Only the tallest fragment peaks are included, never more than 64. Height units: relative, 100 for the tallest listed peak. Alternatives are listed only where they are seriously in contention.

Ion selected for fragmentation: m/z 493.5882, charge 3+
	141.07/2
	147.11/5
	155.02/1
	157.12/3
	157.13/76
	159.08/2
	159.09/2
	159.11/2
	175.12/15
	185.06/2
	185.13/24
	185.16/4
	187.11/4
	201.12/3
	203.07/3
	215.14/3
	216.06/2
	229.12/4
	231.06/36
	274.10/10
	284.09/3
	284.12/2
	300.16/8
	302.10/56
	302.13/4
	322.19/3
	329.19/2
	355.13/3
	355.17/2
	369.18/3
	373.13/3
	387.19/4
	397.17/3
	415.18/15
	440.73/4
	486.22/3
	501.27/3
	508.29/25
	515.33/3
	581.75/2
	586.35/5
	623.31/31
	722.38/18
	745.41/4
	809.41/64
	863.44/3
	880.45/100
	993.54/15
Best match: ALDDAIASVDK[Carboxymethyl]FR
P(correct): 0.75
Next best: none
Peak annotations:
AS-H2O internal: 141.07
a2: 157.13
AS internal: 159.08
SV-CO internal: 159.11
y1: 175.12
b2: 185.13
SV internal: 187.11
LD-CO internal: 201.12
DD-CO internal: 203.07
LD internal: 229.12
DD internal: 231.06
b3: 300.16
DDA internal: 302.10
y2: 322.19
a4: 387.19
b4-H2O: 397.17
b4: 415.18
y7 2+: 440.73
b5: 486.22
y3: 508.29
y4: 623.31
y5: 722.38
y6: 809.41
y7: 880.45
y8: 993.54

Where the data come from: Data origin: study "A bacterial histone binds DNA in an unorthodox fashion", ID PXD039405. Sample conditions: organism: Bdellovibrio bacteriovorus; material: cells; extract: whole cell extract; method: Q Exactive, HCD, 120 min gradient. Cleaved with trypsin. The fragmentation method was HCD.